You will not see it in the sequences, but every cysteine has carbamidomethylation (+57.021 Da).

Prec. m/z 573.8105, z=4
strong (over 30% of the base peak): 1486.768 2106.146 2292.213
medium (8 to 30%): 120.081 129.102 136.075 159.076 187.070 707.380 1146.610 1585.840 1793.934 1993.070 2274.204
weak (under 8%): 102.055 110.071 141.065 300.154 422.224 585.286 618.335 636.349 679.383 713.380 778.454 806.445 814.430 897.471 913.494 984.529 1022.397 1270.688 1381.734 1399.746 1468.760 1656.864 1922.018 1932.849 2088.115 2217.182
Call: GELAKHAVSEGTKAVTKYTSSK, probability 99%
Elemental formula: C99H166N28O34
Precursor error: +0.3 ppm
Backbone bonds with an ion: 15 of 21
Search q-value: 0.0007
Order not fixed by the main ion series: G1-E2, G11-K13, T19-K22
Labelled peaks: 102.055 immonium E, 110.071 immonium H, 129.102 y1-H2O, 136.075 immonium Y, 159.076 a2, 187.070 b2, 300.154 b3, 422.224 y4, 585.286 y5, 618.335 b6-H2O, 636.349 b6, 679.383 a7, 707.380 b7, 713.380 y6, 778.454 a8, 806.445 b8, 814.430 y7, 897.471 y17++, 913.494 y8, 984.529 y9, 1146.610 parent++, 1270.688 y12, 1381.734 y13-H2O, 1399.746 y13, 1468.760 y14-H2O, 1486.768 y14, 1585.840 y15, 1656.864 y16, 1793.934 y17, 1922.018 y18, 1993.070 y19, 2088.115 y20-H2O, 2106.146 y20, 2217.182 y21-H2O, 2292.213 parent

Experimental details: The sample was taken from Mus musculus. Sample details: extract: 80% acetonitrile supernatant, HLB solid phase extraction, reduced and alkylated peptides. Was there a digestion step? No, the peptides were measured without protease treatment. Tandem mass spectra were obtained on Q Exactive.